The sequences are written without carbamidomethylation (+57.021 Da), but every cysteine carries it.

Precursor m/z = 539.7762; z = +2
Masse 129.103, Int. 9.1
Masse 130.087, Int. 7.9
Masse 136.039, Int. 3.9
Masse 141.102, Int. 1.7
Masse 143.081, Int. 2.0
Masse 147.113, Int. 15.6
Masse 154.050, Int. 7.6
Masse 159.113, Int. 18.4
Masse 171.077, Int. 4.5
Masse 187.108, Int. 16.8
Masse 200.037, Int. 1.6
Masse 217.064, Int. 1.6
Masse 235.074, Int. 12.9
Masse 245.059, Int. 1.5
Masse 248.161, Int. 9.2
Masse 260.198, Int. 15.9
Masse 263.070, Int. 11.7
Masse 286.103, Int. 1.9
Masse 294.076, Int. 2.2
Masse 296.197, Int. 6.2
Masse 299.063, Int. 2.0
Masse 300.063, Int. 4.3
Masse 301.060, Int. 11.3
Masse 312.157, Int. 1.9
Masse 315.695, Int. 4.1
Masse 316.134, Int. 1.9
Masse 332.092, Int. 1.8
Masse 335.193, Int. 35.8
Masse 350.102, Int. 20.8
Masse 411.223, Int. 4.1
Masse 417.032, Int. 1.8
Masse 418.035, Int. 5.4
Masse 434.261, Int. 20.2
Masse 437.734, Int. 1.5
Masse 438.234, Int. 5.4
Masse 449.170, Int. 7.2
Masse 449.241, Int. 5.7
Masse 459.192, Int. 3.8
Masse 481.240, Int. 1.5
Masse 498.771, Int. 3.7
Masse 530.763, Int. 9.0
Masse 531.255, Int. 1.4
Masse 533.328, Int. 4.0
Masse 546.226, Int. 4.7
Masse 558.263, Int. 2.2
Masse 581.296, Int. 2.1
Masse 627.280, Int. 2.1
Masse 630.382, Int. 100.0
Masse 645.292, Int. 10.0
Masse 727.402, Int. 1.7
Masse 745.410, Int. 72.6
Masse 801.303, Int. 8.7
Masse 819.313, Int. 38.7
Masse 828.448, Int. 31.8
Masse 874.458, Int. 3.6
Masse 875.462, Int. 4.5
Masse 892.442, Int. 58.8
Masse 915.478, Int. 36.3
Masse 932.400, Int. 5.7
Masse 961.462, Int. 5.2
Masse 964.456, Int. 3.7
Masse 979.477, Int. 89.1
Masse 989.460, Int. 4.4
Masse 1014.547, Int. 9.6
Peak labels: 147.113 is y1 | 248.161 is y2 | 335.193 is y3 | 434.261 is y4 | 533.328 is y5 | 630.382 is y6 | 315.695 is y6²⁺ | 745.410 is y7 | 892.442 is y8 | 979.477 is y9 | 187.108 is b2 | 449.170 is b4 | 546.226 is b5 | 645.292 is b6 | 129.103 is y1-H2O | 130.087 is y1-NH3 | 727.402 is y7-H2O | 828.448 is y8-CH4SO | 915.478 is y9-CH4SO | 961.462 is y9-H2O | 481.240 is y9-H2O²⁺ | 316.134 is b3-H2O | 581.296 is b6-CH4SO | 627.280 is b6-H2O | 159.113 is a2 | 217.064 is int SM(ox)-H2O | 235.074 is int SM(ox) | 263.070 is int M(ox)D | 296.197 is int PVV | 312.157 is int DPV | 332.092 is int SM(ox)D-H2O | 350.102 is int SM(ox)D | 411.223 is int DPVV | 459.192 is int M(ox)DPV
Plausible peptides:
* VSM(ox)DPVVSTK (99%)
PTMs: oxidation on M3; Chemical formula: C45H79N11O17S; Precursor error: +0.2 ppm; Matched intensity: 78%; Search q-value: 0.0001; Species: Trichoplusia ni; Measured neutral mass: 1077.538 Da

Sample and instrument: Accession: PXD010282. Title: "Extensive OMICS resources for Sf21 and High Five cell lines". Species in the dataset: Spodoptera frugiperda and Trichoplusia ni. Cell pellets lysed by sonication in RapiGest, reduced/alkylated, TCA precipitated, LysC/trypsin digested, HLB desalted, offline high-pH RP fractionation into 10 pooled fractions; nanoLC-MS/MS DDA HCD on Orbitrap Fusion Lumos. Recorded for this sample: strain: High Five; material: cells; extract: tryptic peptides, high pH reversed-phase prefractionated; method: MaxQuant Andromeda peak list, HCD FTMS. Proteins were subjected to digestion with trypsin. Note that fragments of known charge are reported as if singly charged.